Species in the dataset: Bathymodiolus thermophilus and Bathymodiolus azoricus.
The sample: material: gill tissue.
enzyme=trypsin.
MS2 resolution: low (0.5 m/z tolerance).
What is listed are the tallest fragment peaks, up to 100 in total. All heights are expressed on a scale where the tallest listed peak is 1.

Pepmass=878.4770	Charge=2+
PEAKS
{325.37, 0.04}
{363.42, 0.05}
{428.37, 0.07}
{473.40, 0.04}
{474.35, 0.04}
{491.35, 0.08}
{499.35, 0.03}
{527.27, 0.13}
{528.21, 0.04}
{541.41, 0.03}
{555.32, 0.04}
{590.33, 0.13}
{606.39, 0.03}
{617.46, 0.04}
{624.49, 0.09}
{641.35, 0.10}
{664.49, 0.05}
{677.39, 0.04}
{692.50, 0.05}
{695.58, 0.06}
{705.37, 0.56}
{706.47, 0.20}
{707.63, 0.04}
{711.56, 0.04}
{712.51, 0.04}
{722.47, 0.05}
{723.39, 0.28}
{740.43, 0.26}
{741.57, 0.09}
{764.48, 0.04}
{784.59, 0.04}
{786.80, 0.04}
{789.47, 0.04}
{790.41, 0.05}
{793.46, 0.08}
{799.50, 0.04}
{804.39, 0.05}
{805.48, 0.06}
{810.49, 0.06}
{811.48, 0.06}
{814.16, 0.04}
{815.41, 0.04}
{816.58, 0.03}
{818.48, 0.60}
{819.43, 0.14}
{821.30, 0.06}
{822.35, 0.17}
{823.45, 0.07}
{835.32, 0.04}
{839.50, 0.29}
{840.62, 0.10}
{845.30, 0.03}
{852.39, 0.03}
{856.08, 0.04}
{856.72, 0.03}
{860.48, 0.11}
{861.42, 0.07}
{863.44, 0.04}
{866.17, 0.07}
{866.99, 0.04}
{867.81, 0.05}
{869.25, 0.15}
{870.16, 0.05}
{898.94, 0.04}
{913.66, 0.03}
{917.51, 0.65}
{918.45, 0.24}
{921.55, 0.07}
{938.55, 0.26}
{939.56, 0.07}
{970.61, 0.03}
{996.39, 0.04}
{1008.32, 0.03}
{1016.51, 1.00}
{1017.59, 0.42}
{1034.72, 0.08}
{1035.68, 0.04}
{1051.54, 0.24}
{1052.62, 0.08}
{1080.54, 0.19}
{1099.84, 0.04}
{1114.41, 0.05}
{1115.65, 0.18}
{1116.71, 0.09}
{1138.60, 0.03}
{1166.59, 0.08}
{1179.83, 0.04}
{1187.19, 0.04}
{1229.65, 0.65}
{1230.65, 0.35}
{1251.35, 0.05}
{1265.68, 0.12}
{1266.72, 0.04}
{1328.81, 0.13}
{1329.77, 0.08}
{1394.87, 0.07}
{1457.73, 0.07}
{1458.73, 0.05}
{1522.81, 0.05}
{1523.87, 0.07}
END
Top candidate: LGQEVNVVVLDVQESK
Estimated confidence: 99%
Not ruled out: n/a
Calculated monoisotopic mass: 1754.9414 Da; Precursor mass error: -1.1 ppm; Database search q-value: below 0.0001; Precursor neutral mass: 1754.939 Da; Residues the ladder does not order: L1-G2, Q13-E14, S15-K16
Ions assigned:
y4 491.35
y5 590.33
y6 705.37
y7 818.48
y8 917.51
y9 1016.51
y10 1115.65
y11 1229.65
y12 1328.81
y13 1457.73
y14++ 793.46
b4 428.37
b5 527.27
b6 641.35
b7 740.43
b8 839.50
b9 938.55
b10 1051.54
b11 1166.59
b12 1265.68
b14 1522.81
b7-H2O 722.47
b7-NH3 723.39
b9-NH3 921.55
a5 499.35
a7 712.51
y15++ or b8-NH3 822.35
precursor-H2O++ 869.25
b5 isotope 528.21
y6 isotope 706.47
b7 isotope 741.57
y7 isotope 819.43
b8 isotope 840.62
y8 isotope 918.45
b9 isotope 939.56
y9 isotope 1017.59
b10 isotope 1052.62
y10 isotope 1116.71
y11 isotope 1230.65
b12 isotope 1266.72
y12 isotope 1329.77
y13 isotope 1458.73